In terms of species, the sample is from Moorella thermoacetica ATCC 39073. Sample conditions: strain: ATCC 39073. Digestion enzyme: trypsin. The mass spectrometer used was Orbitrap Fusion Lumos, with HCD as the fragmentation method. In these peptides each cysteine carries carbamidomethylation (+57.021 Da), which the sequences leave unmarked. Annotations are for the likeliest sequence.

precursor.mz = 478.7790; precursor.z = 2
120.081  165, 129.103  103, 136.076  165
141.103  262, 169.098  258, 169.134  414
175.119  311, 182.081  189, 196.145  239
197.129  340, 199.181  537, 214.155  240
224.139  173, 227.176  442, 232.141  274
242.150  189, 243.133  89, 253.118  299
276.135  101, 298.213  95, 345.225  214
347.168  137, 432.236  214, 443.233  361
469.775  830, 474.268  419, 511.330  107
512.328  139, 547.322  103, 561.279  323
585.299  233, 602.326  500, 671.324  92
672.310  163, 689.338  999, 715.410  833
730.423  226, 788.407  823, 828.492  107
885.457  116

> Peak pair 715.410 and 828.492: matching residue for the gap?
Observed difference: 113.082. Matching residue: leucine or isoleucine (L/I). Residue mass: 113.084.

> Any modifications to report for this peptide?
No modification to report.

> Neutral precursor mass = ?
(m/z − 1.00728) × 2 = 955.543 Da.

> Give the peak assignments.
175.12 → y1
232.14 → y2
345.23 → y3
474.27 → y4
602.33 → y5
715.41 → y6
828.49 → y7
242.15 → b2
585.30 → y5-17
224.14 → b2-18
214.16 → a2
469.78 → prec-18(2+)

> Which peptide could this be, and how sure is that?
1. QLLQELGR | 99%

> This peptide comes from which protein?
RNA polymerase sigma factor SigA (sigA, Q2RKT5), residues 218 to 225; it is shared, with other genes numbering 1.